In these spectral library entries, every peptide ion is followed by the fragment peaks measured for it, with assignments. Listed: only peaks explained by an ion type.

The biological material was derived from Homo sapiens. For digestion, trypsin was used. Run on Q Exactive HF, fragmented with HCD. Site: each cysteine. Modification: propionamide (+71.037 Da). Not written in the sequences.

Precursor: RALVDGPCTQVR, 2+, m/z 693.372
101.072 5 imm Q
112.088 4 imm R-NH3
157.109 5 y1-H2O
175.119 24 y1
440.300 4 b4
538.302 9 b5-NH3
555.326 96 b5
612.347 3 b6
684.368 13 p-H2O++
684.858 43 p-NH3++
831.415 100 y7
946.446 8 y8
984.490 3 b9
1112.559 6 b10
1158.606 4 y10
1183.632 5 a11
1211.621 6 b11
1229.645 7 y11
Match probability: 99%